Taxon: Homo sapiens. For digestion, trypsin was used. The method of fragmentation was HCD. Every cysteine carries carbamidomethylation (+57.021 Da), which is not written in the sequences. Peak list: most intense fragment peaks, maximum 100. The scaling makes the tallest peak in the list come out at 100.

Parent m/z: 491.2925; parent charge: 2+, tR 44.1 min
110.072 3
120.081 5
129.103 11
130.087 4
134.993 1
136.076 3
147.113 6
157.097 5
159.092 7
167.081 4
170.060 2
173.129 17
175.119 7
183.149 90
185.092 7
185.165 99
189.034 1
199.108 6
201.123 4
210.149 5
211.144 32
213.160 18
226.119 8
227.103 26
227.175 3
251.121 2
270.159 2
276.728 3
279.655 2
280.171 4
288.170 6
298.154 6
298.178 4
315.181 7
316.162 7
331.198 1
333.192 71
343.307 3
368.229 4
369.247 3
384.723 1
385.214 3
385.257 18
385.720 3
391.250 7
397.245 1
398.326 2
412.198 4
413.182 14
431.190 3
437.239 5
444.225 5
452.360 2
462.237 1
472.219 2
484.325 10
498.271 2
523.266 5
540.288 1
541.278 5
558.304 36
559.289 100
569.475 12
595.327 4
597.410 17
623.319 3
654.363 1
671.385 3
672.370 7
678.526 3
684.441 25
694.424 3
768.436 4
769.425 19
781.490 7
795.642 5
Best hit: VIPLPQ[Deamidated]WK (confidence 0.99)
Formula: C49H76N10O11; Calculated mass: 980.5695 Da; Mass error: +1.0 ppm; Organism: Homo sapiens; Precursor neutral mass: 980.570 Da; Residues the ladder does not order: V1-I2
What each peak is:
ion	m/z
y1-18	129.103
y1-17	130.087
y1	147.113
Imm-W	159.092
int. IP-28	183.149
a2	185.165
int. PQ[Deamidated]-28	199.108
int. IP	211.144
b2	213.160
int. PQ[Deamidated]	227.103
y2-18	315.181
y2-17	316.162
y2	333.192
y6^2	385.214
int. PQ[Deamidated]W	413.182
int. PLPQ[Deamidated]	437.239
y3-18	444.225
y3	462.237
y4-18	541.278
y4	559.289
int. PLPQ[Deamidated]W	623.319
y5	672.370
y6	769.425